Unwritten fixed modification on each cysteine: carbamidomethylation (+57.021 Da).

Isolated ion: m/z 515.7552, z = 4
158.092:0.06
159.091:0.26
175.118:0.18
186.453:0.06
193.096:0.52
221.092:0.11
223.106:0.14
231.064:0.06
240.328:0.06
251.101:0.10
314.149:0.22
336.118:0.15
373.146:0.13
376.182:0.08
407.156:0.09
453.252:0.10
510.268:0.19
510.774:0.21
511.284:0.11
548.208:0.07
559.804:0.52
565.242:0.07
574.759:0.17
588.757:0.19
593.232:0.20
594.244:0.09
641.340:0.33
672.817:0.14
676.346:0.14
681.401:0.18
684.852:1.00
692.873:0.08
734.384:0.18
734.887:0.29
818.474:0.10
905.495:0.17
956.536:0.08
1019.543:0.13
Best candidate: GYN[Deamidated]AWVSYVNSHGGLLGHK
Match probability: 98%
Chemical formula: C94H134N26O27
Monoisotopic mass: 2058.9912 Da
Mass error: +0.3 ppm
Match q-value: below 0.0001
Organism: Ferrimicrobium acidiphilum
Neutral mass: 2058.992 Da
Residues whose order the peaks leave open: G1-Y2, G13-K19
What each peak is:
684.852 → y13++
193.096 → a2
559.804 → y11++
641.340 → y12++
734.887 → y14++ M+1
159.091 → imm(W)
510.774 → y10++ M+1
593.232 → b5
510.268 → y10++
681.401 → y7
734.384 → y14++
905.495 → y9
336.118 → b3
676.346 → y13-NH3++
223.106 → int SY-CO
1019.543 → y10
221.092 → b2
818.474 → y8
453.252 → y9++
251.101 → int SY
407.156 → b4
565.242 → a5

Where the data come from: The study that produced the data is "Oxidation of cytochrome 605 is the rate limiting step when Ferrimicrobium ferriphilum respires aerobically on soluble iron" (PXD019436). Taxon: Ferrimicrobium acidiphilum DSM 19497. Experimental condition: strain: DSM 19497; material: cells. Proteins were cut into peptides with trypsin. Spectra from Orbitrap Fusion, fragmentation method HCD.